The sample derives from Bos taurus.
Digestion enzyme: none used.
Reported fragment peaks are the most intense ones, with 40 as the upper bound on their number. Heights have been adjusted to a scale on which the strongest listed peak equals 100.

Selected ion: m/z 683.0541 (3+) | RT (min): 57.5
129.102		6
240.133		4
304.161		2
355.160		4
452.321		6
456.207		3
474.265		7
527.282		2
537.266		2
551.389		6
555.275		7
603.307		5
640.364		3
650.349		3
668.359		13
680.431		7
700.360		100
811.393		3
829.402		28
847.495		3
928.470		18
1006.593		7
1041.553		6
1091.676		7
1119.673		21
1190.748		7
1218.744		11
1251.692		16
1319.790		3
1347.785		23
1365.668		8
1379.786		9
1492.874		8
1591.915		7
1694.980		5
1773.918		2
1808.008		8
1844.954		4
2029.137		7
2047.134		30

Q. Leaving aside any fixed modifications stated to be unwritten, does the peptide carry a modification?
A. Yes. Present: cyclisation to pyroglutamate on the N-terminus.

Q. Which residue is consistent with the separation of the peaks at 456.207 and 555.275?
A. gap=99.068; residue=valine (V); residue mass=99.068

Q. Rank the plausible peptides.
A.
1. [-17.0265]-QKDTVIKPLLVEPEGIER [0.99]

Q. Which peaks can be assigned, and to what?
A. 304.161 y2 | 474.265 y4 | 603.307 y5 | 700.360 y6 | 829.402 y7 | 928.470 y8 | 1041.553 y9 | 1251.692 y11 | 1379.786 y12 | 1492.874 y13 | 1808.008 y16 | 240.133 b2 | 355.160 b3 | 456.207 b4 | 555.275 b5 | 668.359 b6 | 1006.593 b9 | 1119.673 b10 | 1218.744 b11 | 1347.785 b12 | 811.393 y7-H2O | 537.266 b5-H2O | 650.349 b6-H2O | 527.282 a5 | 640.364 a6 | 1091.676 a10 | 1190.748 a11 | 1319.790 a12 | 2047.134 prec | 452.321 internal-IKPL

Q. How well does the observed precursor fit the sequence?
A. The m/z should be 683.0526 in theory, so the error is +2.1 ppm.

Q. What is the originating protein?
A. Pregnancy zone protein (LOC506828, F1MJK3), residues 910 to 927.